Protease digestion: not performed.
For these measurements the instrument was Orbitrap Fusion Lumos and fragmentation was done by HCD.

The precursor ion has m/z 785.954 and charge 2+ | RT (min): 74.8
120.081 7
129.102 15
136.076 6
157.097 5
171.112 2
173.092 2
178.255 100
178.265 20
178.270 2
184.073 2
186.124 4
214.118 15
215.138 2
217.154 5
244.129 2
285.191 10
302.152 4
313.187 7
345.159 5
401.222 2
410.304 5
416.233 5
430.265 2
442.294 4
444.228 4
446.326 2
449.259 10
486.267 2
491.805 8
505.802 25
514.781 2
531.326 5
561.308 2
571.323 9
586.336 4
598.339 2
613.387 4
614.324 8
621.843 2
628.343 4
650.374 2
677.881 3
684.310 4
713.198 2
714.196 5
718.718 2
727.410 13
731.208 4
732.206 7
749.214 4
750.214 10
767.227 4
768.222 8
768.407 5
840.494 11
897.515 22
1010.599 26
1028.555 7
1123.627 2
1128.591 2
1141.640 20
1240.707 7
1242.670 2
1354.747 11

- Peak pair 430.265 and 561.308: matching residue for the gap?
  The residue mass of methionine (M) is 131.040, which matches the gap of 131.043.

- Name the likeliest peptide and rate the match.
  VGSNKGAIIGLMVGGVV
Estimated confidence: 99%

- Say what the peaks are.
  [(217.154, "y2"), (430.265, "y5"), (561.308, "y6"), (157.097, "b2"), (244.129, "b3"), (486.267, "b5"), (614.324, "b7"), (727.410, "b8"), (840.494, "b9"), (897.515, "b10"), (449.259, "b10(2+)"), (1010.599, "b11"), (505.802, "b11(2+)"), (1141.640, "b12"), (571.323, "b12(2+)"), (1240.707, "b13"), (1354.747, "b15"), (677.881, "b15(2+)"), (313.187, "y4-18"), (1123.627, "b12-18"), (129.102, "a2"), (214.118, "int(VGG)"), (302.152, "int(GLM)"), (345.159, "int(MVGG)"), (401.222, "int(GLMV)")]

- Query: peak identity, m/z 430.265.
  Peak at m/z 430.265, assigned y5: the last 5 residues (VGGVV), charge 1+.

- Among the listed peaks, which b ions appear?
  b2, b3, b5, b7, b8, b9, b10, b11, b12, b13 and b15.

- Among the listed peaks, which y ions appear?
  y2, y5 and y6.

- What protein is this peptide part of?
  Amyloid-beta precursor protein (APP, P05067), residues 695 to 711.